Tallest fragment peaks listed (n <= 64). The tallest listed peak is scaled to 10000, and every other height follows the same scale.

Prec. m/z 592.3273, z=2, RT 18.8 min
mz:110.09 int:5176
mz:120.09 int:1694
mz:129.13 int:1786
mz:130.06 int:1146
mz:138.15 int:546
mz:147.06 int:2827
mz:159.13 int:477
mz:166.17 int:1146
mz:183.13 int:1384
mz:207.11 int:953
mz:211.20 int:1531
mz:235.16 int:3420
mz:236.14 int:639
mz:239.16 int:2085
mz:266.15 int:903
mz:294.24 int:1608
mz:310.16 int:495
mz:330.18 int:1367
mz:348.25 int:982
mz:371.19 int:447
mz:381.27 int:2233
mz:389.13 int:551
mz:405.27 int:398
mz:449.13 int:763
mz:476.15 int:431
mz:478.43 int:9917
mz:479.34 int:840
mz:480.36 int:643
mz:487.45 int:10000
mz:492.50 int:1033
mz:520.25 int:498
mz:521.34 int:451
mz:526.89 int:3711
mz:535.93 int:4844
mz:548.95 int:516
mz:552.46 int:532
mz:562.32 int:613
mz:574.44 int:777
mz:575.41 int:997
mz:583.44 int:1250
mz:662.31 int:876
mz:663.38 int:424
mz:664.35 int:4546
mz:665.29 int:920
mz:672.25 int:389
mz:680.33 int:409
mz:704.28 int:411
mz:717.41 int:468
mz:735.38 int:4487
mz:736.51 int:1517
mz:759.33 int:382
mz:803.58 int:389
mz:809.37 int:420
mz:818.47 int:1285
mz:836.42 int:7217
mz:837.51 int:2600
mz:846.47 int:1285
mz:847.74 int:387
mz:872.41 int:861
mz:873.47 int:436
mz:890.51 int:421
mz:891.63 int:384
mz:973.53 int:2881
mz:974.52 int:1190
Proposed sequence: LPHTAPSVSFK (secure, 99%)
PTMs: none
Theoretical neutral mass: 1182.6397 Da
Explained intensity: 76%
Backbone bonds with an ion: 9 of 10
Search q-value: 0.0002
Order not fixed by the main ion series: P6-S7
Ions assigned:
m/z 147.06: y1
m/z 294.24: y2
m/z 381.27: y3
m/z 664.35: y6
m/z 735.38: y7
m/z 836.42: y8
m/z 973.53: y9
m/z 487.45: y9++
m/z 535.93: y10++
m/z 211.20: b2
m/z 348.25: b3
m/z 449.13: b4
m/z 520.25: b5
m/z 704.28: b7
m/z 803.58: b8
m/z 890.51: b9
m/z 129.13: y1-H2O
m/z 717.41: y7-H2O
m/z 818.47: y8-H2O
m/z 478.43: y9-H2O++
m/z 526.89: y10-H2O++
m/z 330.18: b3-H2O
m/z 872.41: b9-H2O
m/z 183.13: a2
m/z 583.44: prec-H2O++
m/z 110.09: H immonium
m/z 120.09: F immonium
m/z 665.29: y6 isotope
m/z 736.51: y7 isotope
m/z 837.51: y8 isotope
m/z 974.52: y9 isotope

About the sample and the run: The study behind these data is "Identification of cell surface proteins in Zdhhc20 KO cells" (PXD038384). The sample originates from Mus musculus. Sample conditions: material: pancreatic cancer cells; genotype: wild type (parental); extract: cell surface biotinylation enrichment. Digestion was done with trypsin. How were the spectra acquired? On Orbitrap Fusion Lumos, using HCD. Expect fragment mass errors of up to 0.5 m/z.